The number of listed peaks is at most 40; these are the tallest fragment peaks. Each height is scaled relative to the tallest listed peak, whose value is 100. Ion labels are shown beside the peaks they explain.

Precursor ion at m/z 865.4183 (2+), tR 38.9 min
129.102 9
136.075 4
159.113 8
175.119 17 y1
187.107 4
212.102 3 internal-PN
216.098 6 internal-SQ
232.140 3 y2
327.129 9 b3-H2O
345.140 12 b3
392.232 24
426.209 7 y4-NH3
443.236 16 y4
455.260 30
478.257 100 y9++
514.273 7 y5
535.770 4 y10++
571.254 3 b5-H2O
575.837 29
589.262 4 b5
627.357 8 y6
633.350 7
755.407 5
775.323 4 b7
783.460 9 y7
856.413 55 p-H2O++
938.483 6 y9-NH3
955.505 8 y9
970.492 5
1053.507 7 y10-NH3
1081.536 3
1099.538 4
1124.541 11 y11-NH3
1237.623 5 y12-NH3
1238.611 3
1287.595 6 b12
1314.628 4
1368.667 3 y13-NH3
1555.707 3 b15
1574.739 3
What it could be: {"ESQMLADGDRLAPNGR": "99%"}
Chemical formula: C69H116N24O26S
Calculated mass: 1728.8213 Da
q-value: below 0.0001
Species: Mus musculus
Neutral mass: 1728.822 Da
Residues whose order the peaks leave open: E1-Q3, M4-L5, G8-D9, P13-N14

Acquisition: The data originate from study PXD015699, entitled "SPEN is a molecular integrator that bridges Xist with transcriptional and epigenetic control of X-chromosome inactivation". Derived from Mus musculus. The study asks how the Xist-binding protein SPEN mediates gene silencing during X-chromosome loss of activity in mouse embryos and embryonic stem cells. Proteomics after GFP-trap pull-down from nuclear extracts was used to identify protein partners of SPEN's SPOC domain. The sample: material: nuclear extract; extract: GFP-trap immunoprecipitate. The digestion used trypsin. For these measurements the instrument was Q Exactive HF-X and fragmentation was done by HCD.